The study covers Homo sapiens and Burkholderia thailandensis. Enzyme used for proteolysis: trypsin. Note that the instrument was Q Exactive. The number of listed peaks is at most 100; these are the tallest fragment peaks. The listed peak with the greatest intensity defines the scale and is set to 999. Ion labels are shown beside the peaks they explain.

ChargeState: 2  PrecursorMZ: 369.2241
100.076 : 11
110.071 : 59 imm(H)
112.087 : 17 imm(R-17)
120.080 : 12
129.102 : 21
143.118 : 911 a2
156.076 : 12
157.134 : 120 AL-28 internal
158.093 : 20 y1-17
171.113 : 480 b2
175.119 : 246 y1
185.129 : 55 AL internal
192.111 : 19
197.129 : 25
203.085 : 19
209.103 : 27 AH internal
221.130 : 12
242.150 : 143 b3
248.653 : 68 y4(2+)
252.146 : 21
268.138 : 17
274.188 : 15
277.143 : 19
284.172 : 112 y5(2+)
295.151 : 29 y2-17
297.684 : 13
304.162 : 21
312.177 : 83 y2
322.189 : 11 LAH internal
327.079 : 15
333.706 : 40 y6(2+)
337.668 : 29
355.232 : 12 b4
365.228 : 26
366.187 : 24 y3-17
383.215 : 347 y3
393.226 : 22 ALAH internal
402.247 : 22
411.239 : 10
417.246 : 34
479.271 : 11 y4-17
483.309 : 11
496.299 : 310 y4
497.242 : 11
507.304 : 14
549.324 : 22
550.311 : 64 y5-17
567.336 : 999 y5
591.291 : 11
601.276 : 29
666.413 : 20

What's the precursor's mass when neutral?
736.434 Da, obtained as 2 × (m/z − 1.00728).

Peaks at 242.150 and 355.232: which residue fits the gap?
The gap comes to 113.082. The residue that fits is leucine or isoleucine (L/I), residue mass 113.084.

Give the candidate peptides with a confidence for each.
AVALAHR
Confidence: near certain

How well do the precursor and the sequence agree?
Expected m/z 369.2245; deviation -1.0 ppm.

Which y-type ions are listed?
y1, y2, y3, y4, y5 and y6.